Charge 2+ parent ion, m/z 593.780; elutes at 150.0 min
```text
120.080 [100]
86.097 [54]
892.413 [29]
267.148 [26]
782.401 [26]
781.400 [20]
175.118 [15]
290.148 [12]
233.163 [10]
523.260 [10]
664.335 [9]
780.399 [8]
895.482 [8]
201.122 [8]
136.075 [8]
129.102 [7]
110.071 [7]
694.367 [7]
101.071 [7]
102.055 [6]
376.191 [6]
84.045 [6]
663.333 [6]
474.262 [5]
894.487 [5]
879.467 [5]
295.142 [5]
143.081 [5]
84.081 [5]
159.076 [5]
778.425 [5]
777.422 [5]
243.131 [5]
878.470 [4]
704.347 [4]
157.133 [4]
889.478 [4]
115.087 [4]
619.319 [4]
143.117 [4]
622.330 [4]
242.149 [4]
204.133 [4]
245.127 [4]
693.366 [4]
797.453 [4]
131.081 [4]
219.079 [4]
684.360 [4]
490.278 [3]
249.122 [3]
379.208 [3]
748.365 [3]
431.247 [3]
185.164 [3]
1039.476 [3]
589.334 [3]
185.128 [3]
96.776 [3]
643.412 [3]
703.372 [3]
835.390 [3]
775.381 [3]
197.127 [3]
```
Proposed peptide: FFGSEEAMIR
Estimated confidence: 99%
Other possibilities: none in contention
Chemical formula: C53H79N13O16S
Monoisotopic mass: 1185.5488 Da
Share of listed intensity explained: 47%
Cleavages seen: 7 of 9
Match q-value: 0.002
Measured neutral mass: 1185.545 Da
Residues the ladder does not order: A7-I9
Peak identities:
```text
120.080 [100] [F immonium]
86.097 [54] [L/I immonium]
892.413 [29] [y8]
267.148 [26] [a2]
782.401 [26] [n/a]
781.400 [20] [n/a]
175.118 [15] [y1]
290.148 [12] [n/a]
233.163 [10] [n/a]
523.260 [10] [n/a]
664.335 [9] [n/a]
780.399 [8] [n/a]
895.482 [8] [n/a]
201.122 [8] [n/a]
136.075 [8] [n/a]
129.102 [7] [n/a]
110.071 [7] [n/a]
694.367 [7] [n/a]
101.071 [7] [n/a]
102.055 [6] [E immonium]
376.191 [6] [n/a]
84.045 [6] [E-H2O immonium]
663.333 [6] [n/a]
474.262 [5] [n/a]
894.487 [5] [n/a]
879.467 [5] [n/a]
295.142 [5] [b2]
143.081 [5] [n/a]
84.081 [5] [n/a]
159.076 [5] [n/a]
778.425 [5] [n/a]
777.422 [5] [n/a]
243.131 [5] [n/a]
878.470 [4] [n/a]
704.347 [4] [n/a]
157.133 [4] [n/a]
889.478 [4] [n/a]
115.087 [4] [n/a]
619.319 [4] [y5]
143.117 [4] [n/a]
622.330 [4] [n/a]
242.149 [4] [n/a]
204.133 [4] [n/a]
245.127 [4] [n/a]
693.366 [4] [n/a]
797.453 [4] [n/a]
131.081 [4] [n/a]
219.079 [4] [n/a]
684.360 [4] [n/a]
490.278 [3] [y4]
249.122 [3] [n/a]
379.208 [3] [n/a]
748.365 [3] [y6]
431.247 [3] [n/a]
185.164 [3] [n/a]
1039.476 [3] [y9]
589.334 [3] [n/a]
185.128 [3] [n/a]
96.776 [3] [n/a]
643.412 [3] [n/a]
703.372 [3] [n/a]
835.390 [3] [y7]
775.381 [3] [n/a]
197.127 [3] [n/a]
```

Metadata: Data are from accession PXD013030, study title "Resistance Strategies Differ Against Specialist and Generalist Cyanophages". Sample conditions: organism: Synechococcus; treatment: cyanophage infection. Protease: trypsin. MS2 spectra: HCD, acquired on Q Exactive.